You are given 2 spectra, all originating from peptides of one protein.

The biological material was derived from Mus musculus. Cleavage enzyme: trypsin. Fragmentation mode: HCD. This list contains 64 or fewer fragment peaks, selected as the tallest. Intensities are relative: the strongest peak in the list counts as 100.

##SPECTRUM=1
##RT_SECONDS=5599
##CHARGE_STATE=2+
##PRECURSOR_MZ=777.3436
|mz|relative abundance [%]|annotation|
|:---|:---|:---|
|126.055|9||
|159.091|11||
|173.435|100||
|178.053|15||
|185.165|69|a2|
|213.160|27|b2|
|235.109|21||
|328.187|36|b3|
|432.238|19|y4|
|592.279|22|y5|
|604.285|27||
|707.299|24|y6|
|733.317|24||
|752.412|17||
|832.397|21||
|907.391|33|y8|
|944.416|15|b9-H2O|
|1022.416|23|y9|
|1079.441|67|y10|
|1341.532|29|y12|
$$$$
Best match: LVDFGN[Deamidated]AEDC[Carbamidomethyl]VDAK
Certainty: 0.99

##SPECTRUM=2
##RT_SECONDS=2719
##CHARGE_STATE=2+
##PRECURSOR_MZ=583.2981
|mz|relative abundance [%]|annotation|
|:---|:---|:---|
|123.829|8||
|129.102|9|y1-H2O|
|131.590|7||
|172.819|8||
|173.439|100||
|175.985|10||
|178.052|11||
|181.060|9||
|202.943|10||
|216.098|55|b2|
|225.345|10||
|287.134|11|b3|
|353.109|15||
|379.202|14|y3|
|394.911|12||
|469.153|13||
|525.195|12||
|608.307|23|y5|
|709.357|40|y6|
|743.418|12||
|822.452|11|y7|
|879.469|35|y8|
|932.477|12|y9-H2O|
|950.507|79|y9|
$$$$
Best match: SQAGLTTQTMK
Certainty: 0.99

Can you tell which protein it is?
Tudor domain-containing protein 6 (Tdrd6, P61407).